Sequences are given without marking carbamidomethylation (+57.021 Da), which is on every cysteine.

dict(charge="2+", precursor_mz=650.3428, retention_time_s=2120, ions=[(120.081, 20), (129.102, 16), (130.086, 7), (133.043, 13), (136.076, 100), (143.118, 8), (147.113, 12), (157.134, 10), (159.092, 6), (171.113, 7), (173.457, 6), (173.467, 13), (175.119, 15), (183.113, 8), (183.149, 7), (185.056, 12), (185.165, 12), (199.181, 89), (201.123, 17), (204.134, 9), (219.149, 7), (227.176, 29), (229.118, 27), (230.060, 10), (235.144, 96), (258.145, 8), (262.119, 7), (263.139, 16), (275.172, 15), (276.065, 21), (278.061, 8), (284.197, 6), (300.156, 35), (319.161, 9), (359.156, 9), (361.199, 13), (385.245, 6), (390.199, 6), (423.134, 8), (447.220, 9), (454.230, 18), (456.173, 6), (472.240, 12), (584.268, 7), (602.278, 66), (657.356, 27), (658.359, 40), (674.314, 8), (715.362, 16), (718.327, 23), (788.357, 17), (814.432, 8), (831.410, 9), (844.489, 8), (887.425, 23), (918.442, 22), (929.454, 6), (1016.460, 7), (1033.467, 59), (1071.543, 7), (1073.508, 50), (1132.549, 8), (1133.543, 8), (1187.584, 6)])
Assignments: y1 (147.113), y2 (275.172), y3 (390.199), y5 (602.278), y6 (715.362), y7 (814.432), y8 (929.454), y10 (1073.508), b2 (227.176), b3 (284.197), y1-H2O (129.102), y1-NH3 (130.086), y2-NH3 (258.145), y5-H2O (584.268), a2 (199.181), internal GSDV (359.156), internal PDDQ (456.173)
First choice: LIGSDVLPDDQK
Probability: 0.99
Molecular formula: C56H94N14O21
Calculated monoisotopic mass: 1298.6718 Da
Precursor mass error: -0.6 ppm
Share of listed intensity explained: 30%
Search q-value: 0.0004
Precursor neutral mass: 1298.671 Da

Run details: The sample was digested using trypsin. Instrument used: Orbitrap Fusion. Fragmentation used: HCD.